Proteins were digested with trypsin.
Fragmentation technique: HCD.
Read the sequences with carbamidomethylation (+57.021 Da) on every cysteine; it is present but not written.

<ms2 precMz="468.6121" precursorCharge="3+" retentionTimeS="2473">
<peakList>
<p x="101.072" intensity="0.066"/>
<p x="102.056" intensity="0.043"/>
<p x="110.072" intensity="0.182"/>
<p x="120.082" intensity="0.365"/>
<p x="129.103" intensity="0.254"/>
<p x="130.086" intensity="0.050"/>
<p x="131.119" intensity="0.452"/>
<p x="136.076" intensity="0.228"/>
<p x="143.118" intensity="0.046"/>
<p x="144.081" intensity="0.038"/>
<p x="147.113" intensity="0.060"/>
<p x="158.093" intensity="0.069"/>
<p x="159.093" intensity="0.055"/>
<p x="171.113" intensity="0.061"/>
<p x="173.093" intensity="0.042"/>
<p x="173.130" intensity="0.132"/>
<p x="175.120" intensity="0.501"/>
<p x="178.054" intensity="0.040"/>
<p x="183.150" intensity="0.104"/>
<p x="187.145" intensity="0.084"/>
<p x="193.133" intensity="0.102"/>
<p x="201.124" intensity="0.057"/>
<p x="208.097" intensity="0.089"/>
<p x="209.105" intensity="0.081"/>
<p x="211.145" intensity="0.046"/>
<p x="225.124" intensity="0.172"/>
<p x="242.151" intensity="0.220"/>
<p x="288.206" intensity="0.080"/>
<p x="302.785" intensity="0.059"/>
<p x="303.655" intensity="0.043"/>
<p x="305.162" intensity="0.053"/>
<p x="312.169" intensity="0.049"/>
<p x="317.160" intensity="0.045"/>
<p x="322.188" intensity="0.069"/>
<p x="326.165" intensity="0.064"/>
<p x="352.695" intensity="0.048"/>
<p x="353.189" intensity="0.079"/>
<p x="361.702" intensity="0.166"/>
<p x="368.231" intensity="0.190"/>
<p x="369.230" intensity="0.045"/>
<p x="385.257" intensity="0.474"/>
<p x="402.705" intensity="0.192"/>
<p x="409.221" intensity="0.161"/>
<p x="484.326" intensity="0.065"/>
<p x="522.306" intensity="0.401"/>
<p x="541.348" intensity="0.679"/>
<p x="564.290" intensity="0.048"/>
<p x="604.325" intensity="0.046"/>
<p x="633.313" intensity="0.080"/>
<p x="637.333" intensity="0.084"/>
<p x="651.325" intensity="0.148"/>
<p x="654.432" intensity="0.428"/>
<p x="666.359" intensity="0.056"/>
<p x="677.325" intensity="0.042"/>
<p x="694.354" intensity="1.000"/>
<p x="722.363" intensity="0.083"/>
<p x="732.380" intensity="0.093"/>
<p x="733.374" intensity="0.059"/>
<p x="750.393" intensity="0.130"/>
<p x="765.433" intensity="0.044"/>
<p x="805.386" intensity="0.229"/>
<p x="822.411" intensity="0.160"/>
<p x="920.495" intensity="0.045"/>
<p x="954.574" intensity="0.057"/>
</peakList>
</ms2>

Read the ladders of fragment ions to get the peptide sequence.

Precursor record: m/z 468.6121 | charge 3+ | neutral mass 1402.814 Da.

y series from the C-terminal end, starting value H2O + H+ (19.018):
y1 175.120: +156.102 = R
y2 288.206: +113.086 = L/I
y3 385.257: +97.051 = P
y4 484.326: +99.069 = V
y5 541.348: +57.022 = G
y6 654.432: +113.084 = L/I
y ion 954.574: +300.142 = a gap that may be H + Y, or N + W (this step gives no order)
What is left from the last y ion to MH+: 449.25 = a gap that this step does not resolve

We read the b series from the N-terminus, starting from a proton (1.007):
b2 242.151: +241.144 = a gap that may be L/I + Q (this step gives no order)
b ion 564.290: +322.139 = a gap that this step does not resolve
b ion 651.325: +87.035 = S
b ion 750.393: +99.068 = V
b ion 920.495: +170.102 = a gap that may be A + V, or G + L/I (this step gives no order)

Joining the ladders at b 242.151 and y 954.574: 208.10 = a gap that may be A + H (this step gives no order)
Joining the ladders at b 564.290 and y 954.574: 114.03 = N

Partial sequence: {241.144}{208.10}NSVLGVPLR. Read L as L or I.

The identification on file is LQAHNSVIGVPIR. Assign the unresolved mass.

241.144: LQ, 241.143 by calculation
208.10: AH, 208.096 by calculation
The peptide's calculated mass is 1402.804 Da.

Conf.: 99%
Fragment assignments:
y5: 541.348
y1: 175.120
y3: 385.257
y6: 654.432
b2: 242.151
y3-NH3: 368.231
H immonium: 110.072
b2-NH3: 225.124
b6: 651.325
b7: 750.393
int. PI-CO: 183.150
y3++: 193.133
b7-H2O: 732.380
int. AH: 209.105
y2: 288.206
b6-H2O: 633.313
y1-NH3: 158.093
Q immonium: 101.072
y4: 484.326
b6++: 326.165
int. IG: 171.113
y9: 954.574
b5: 564.290
int. IG-CO: 143.118
int. PI: 211.145
b9: 920.495
b6-H2O++: 317.160